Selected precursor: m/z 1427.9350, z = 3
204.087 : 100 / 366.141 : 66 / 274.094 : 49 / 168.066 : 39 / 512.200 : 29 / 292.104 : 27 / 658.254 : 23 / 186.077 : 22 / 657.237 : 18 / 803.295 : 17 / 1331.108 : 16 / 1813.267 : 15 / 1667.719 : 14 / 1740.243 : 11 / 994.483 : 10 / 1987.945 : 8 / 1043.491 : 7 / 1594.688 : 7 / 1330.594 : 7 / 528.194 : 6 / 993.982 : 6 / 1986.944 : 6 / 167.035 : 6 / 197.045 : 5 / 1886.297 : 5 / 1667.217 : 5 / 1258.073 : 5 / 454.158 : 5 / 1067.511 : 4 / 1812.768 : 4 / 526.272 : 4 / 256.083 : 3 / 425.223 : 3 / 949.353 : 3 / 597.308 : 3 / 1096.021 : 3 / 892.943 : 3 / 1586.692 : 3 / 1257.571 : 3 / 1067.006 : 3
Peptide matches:
1. ALSQQNVSMDLATFMK, glycosylated (about 2497 Da of glycan, composition uncertain), taking the precursor as the M+1 isotope peak (prob. 90%)
Precursor neutral mass: 4280.783 Da
Peak identities: 168.066: oxonium HexNAc-2H2O; 186.077: oxonium HexNAc-H2O; 204.087: oxonium HexNAc; 274.094: oxonium NeuAc-H2O; 292.104: oxonium NeuAc; 366.141: oxonium HexHexNAc; 425.223: y3; 512.200: oxonium HexHexNAcFuc; 526.272: y4; 528.194: oxonium Hex2HexNAc; 597.308: y5; 657.237: oxonium HexHexNAcNeuAc; 993.982: Y1^2; 994.483: Y1^2 isotope; 1043.491: y9; 1067.006: Y1+Fuc^2; 1067.511: Y1+Fuc^2 isotope; 1257.571: Y4^2; 1258.073: Y4^2 isotope; 1986.944: Y1; 1987.945: Y1 isotope

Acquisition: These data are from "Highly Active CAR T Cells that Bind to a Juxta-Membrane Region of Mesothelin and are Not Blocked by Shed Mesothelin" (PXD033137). Sampled organism(s): Homo sapiens. Experimental condition: extract: anti-MSLN affinity-purified shed MSLN, trypsin digest; fraction: fraction 2. Cleavage enzyme: trypsin. The instrument in this experiment was Orbitrap Fusion.